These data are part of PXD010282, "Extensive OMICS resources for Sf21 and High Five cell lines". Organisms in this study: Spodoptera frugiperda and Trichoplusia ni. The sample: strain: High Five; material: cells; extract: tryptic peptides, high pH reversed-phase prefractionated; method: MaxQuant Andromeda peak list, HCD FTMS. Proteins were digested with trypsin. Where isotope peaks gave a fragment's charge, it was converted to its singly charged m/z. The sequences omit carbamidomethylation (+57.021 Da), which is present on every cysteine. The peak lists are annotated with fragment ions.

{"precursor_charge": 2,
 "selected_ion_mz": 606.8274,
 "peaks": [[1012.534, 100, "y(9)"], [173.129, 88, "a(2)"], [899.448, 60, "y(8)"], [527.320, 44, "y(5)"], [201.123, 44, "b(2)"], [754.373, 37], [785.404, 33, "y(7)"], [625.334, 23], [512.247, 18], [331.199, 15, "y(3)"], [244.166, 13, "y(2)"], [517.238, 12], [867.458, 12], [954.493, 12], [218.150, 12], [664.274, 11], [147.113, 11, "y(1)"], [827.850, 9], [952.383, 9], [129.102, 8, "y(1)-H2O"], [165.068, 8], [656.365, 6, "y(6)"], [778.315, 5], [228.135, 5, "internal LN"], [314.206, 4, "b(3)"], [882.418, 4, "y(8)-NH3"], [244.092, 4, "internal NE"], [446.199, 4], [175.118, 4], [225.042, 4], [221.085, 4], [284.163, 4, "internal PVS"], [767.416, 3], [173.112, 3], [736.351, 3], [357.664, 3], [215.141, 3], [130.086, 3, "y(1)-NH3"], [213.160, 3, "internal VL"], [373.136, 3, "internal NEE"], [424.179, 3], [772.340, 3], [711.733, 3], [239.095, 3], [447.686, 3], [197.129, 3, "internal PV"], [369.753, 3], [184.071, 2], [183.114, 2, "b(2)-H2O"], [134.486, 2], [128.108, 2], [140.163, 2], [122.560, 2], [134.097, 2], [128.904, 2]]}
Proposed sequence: TVLNEEPVSPK
Estimated confidence: confident
Modifications: none | Elemental formula: C53H89N13O19 | Monoisotopic mass: 1211.6398 Da | Error: +0.4 ppm | Explained intensity: 67% | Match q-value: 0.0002 | Order not shown by the fragments: T1-V2, P7-V8